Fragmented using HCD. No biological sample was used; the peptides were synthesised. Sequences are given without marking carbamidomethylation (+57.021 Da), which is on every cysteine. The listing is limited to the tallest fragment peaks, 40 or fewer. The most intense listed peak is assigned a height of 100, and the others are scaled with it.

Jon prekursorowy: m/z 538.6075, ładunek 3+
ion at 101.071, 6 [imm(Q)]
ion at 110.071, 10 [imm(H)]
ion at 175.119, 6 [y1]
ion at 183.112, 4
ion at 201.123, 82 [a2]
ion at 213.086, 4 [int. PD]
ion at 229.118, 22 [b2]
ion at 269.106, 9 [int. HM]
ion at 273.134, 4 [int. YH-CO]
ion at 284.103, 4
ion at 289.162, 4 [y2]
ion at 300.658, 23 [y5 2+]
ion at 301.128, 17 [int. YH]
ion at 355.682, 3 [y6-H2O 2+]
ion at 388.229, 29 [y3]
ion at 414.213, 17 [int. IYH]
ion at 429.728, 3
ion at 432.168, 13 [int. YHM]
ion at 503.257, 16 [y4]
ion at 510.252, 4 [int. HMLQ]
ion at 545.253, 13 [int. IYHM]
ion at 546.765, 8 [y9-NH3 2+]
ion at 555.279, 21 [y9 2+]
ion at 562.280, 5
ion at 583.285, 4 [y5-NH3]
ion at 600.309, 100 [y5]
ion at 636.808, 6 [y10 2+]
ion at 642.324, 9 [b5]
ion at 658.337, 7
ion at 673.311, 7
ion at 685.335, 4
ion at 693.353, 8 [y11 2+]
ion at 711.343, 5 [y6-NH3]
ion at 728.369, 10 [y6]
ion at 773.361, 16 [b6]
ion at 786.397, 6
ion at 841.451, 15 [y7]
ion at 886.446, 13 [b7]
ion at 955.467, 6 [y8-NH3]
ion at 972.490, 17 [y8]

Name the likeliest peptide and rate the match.
DLIYHMLQPDVNR
Confidence: very strong

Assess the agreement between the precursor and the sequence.
Since the calculated m/z is 538.6083, the error works out to -1.5 ppm.

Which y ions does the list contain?
y1, y2, y3, y4, y5, y6, y7, y8, y9, y10 and y11.

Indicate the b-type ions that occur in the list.
b2, b5, b6 and b7.